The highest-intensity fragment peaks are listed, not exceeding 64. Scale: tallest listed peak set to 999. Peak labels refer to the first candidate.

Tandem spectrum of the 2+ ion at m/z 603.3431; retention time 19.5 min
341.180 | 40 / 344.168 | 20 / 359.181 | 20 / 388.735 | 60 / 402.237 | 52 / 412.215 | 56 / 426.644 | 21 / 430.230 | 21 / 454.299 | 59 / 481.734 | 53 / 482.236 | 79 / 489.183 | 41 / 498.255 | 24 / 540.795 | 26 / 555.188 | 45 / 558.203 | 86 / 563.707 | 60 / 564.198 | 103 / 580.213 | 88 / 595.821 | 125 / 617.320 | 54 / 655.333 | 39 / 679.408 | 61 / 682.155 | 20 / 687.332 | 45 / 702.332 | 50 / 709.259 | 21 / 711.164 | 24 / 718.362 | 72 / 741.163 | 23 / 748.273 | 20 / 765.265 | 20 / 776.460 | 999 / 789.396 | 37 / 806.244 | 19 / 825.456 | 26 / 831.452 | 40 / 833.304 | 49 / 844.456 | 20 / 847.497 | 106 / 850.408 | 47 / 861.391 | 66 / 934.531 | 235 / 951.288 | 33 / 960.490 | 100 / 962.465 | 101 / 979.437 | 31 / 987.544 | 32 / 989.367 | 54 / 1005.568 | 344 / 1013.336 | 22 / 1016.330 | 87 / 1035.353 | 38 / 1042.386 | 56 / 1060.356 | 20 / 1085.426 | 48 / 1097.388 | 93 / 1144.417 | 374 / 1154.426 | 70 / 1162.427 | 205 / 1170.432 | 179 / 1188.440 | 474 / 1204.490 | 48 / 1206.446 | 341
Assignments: 341.180 -> b4-H2O | 388.735 -> y7 2+ | 412.215 -> b5-H2O | 430.230 -> b5 | 454.299 -> y4 | 679.408 -> y6 | 776.460 -> y7 | 847.497 -> y8 | 934.531 -> y9 | 1005.568 -> y10
Proposed peptide: SIASAPPQPPIK
Estimated probability: 99%
Chemical formula: C55H92N14O16 | Theoretical neutral mass: 1204.6816 Da | Mass error: -8.2 ppm | Matched intensity: 33% | Source protein: DUF2433 domain-containing protein (PDIGIT_LOCUS5062, A0A9W4XHE6) | Protein positions: 114-125

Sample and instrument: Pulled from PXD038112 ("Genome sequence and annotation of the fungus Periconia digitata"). Sample: Periconia digitata. Sample details: strain: Y3 (CNCM I-4278); material: mycelium. Protein digestion was performed with trypsin. Source instrument: timsTOF Pro.